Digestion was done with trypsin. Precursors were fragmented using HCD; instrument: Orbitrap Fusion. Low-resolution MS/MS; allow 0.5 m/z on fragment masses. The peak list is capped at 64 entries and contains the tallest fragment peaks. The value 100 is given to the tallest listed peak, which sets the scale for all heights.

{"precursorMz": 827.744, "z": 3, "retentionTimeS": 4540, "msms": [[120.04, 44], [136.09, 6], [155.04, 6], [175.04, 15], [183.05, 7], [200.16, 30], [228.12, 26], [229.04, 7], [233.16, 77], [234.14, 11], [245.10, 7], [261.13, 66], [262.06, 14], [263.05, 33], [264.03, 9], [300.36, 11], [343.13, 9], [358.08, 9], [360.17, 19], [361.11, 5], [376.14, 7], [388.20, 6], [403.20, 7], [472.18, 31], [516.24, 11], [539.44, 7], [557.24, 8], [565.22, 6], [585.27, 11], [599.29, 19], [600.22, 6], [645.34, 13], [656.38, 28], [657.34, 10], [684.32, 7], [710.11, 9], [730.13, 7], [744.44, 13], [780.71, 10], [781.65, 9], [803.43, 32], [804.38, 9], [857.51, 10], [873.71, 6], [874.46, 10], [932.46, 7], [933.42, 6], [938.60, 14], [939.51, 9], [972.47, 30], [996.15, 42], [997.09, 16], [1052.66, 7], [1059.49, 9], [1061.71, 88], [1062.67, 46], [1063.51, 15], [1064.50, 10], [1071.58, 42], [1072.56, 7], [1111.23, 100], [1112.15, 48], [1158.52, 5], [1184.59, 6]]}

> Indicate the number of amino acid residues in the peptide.
It contains 21 residues.

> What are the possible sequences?
FLVMDEADRLLDMEFGPVLDR, high

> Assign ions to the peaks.
120.04: imm. F, 175.04: y1, 233.16: a2, 261.13: b2, 300.36: y5++, 360.17: b3, 361.11: b3 isotope, 403.20: y3, 539.44: b9++, 599.29: y5, 600.22: y5 isotope, 656.38: y6, 657.34: y6 isotope, 710.11: b12++, 780.71: y13++, 803.43: y7, 804.38: y7 isotope, 932.46: y8, 938.60: y16++, 996.15: y17++, 1052.66: y18-H2O++, 1059.49: b9-H2O, 1061.71: y18++, 1063.51: y9, 1064.50: y9 isotope, 1111.23: y19++, 1158.52: y20-H2O++

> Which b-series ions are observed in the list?
b2, b3, b9 and b12.